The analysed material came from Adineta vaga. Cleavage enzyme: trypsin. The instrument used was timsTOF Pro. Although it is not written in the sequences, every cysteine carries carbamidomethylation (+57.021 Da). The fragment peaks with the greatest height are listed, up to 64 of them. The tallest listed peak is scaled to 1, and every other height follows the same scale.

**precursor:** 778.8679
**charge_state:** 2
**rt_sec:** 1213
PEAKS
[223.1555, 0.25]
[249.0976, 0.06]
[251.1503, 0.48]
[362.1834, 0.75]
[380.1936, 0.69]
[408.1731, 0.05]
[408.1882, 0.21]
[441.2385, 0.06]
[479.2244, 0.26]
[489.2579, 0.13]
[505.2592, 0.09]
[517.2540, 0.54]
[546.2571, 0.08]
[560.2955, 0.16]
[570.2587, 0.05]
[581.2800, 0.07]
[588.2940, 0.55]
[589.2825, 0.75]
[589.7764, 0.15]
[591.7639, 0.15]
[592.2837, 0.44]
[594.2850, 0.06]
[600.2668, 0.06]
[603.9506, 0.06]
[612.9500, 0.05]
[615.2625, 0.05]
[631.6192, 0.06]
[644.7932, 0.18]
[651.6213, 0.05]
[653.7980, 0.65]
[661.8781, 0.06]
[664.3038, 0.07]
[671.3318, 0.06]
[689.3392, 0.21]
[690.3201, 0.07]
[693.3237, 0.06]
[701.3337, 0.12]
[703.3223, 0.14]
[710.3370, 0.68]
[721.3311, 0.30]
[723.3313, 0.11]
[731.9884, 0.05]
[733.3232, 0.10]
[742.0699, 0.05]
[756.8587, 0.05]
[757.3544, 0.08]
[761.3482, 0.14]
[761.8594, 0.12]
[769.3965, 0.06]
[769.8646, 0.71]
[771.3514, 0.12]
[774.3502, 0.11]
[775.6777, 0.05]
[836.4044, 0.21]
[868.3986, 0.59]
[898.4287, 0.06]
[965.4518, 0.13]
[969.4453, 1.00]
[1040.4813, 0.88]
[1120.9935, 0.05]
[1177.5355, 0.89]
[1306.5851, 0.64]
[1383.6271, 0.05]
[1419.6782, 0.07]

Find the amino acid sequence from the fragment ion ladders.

For precursor m/z 778.8679 and charge 2+: neutral mass 1555.721 Da.

Reading from the C-terminal end, the y series starts at water plus a proton (19.018):
y? 505.2592: +486.2414 = a gap (residues unknown)
y? 592.2837: +87.0245 = S
y? 721.3311: +129.0474 = E
y? 868.3986: +147.0675 = F
y? 969.4453: +101.0467 = T
y? 1040.4813: +71.0360 = A
y? 1177.5355: +137.0542 = H
y? 1306.5851: +129.0496 = E
y? 1419.6782: +113.0931 = L/I
Subtract the last y ion from the whole peptide (MH+): 137.05 = H

b ladder, read from the N-terminal end, beginning with a proton (1.007):
b2 251.1503: +250.1430 = maybe H + L/I; order not shown
b3 380.1936: +129.0433 = E
b4 517.2540: +137.0604 = H
b5 588.2940: +71.0400 = A
b6 689.3392: +101.0452 = T
b7 836.4044: +147.0652 = F
b8 965.4518: +129.0474 = E

Combined: HLEHATFES{486.2414}. These steps give only the mass of each gap. Read L as L or I.

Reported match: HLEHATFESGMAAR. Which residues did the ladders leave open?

GMAAR accounts for the 486.2414 gap (calc. 486.237).
Calculated mass 1555.720 Da; observed 1555.721 Da.

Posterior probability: 99%
Fragment matches:
| m/z | ion |
|---|---|
| 505.2592 | y5 |
| 592.2837 | y6 |
| 721.3311 | y7 |
| 868.3986 | y8 |
| 969.4453 | y9 |
| 1040.4813 | y10 |
| 1177.5355 | y11 |
| 589.2825 | y11++ |
| 1306.5851 | y12 |
| 653.7980 | y12++ |
| 1419.6782 | y13 |
| 710.3370 | y13++ |
| 251.1503 | b2 |
| 380.1936 | b3 |
| 517.2540 | b4 |
| 588.2940 | b5 |
| 689.3392 | b6 |
| 836.4044 | b7 |
| 965.4518 | b8 |
| 703.3223 | y7-H2O |
| 644.7932 | y12-H2O++ |
| 701.3337 | y13-H2O++ |
| 362.1834 | b3-H2O |
| 671.3318 | b6-H2O |
| 546.2571 | b10-H2O++ |
| 223.1555 | a2 |
| 489.2579 | a4 |
| 560.2955 | a5 |
| 769.8646 | parent-H2O++ |